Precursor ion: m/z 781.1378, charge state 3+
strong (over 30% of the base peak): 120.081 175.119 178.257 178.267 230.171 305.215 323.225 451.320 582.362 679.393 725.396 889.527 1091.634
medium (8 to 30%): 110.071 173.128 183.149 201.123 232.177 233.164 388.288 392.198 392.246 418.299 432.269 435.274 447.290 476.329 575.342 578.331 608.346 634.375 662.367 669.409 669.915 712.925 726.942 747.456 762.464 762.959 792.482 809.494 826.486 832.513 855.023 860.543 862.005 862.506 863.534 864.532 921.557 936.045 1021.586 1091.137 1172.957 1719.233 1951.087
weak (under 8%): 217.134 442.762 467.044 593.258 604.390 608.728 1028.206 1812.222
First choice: (+304.21)-SLEILC(+57.02)K(+304.21)PIPFFLR
P(correct): 99%
Could also be: none found
Modified residues: a TMTpro tag on the N-terminus, carbamidomethylation on C6 and a TMTpro tag on K7
Molecular formula: C99[13C]14H183N21[15N]4O25S
Monoisotopic mass: 2340.3889 Da
Explained intensity: 27%
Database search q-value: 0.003
Organism: Mus musculus
Neutral mass: 2340.392 Da
Residues the ladder does not order: L2-E3, C6-K7, P10-F11, F12-L13
Fragment ions: 120.081 = Imm-F; 175.119 = y1; 305.215 = cleaved tag; 392.198 = int. PFF; 392.246 = b1; 435.274 = y3; 634.375 = b3; 662.367 = y5-NH3; 679.393 = y5; 726.942 = b7++; 747.456 = b4; 792.482 = y6; 860.543 = b5; 889.527 = y7

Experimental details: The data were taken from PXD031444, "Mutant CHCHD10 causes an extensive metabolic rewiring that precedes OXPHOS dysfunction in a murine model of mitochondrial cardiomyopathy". Taxon: Mus musculus. Sample conditions: material: heart. Proteins were proteolysed with trypsin. MS instrument: Orbitrap Fusion Lumos | fragmentation: HCD.